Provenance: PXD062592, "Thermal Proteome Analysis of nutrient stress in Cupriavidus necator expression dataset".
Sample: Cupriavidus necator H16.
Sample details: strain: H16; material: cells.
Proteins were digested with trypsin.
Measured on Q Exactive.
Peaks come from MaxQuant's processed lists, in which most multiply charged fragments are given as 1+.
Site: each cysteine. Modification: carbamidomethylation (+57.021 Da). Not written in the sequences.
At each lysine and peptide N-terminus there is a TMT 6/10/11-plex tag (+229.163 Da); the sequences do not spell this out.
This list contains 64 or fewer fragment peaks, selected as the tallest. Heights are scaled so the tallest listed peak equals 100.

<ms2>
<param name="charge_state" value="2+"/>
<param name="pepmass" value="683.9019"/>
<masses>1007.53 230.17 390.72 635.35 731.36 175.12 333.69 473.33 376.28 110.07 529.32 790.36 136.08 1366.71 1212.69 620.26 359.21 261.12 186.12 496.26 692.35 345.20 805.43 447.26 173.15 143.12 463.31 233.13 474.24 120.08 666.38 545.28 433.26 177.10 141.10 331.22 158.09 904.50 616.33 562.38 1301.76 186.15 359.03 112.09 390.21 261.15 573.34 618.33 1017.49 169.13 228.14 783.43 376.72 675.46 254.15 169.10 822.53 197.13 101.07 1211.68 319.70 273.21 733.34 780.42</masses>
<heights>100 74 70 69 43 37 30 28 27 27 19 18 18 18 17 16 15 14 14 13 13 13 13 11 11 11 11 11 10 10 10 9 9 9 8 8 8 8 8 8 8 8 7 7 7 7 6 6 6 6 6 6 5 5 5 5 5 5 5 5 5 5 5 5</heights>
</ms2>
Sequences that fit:
  DEAFLVSK | 0.90
PTMs: only the fixed ones
Chemical formula: C57[13C]8H105N11[15N]2O18
Calculated mass: 1365.7910 Da
Error: -1.3 ppm
Explained intensity: 20%
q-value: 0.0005
From protein: Aldehyde reductase, related to diketogulonate reductase (H16_A3186, Q0K6W0)
Location: 71-78
Neutral mass: 1365.789 Da
Interpreted peaks:
immonium F	120.08
whole tag	230.17
b1+	345.20
y1+	376.28
y2+	463.31
b2+	474.24
b3+	545.28
y3+	562.38
y4+	675.46
b4+	692.35
b5+	805.43
y5+	822.53
b6+	904.50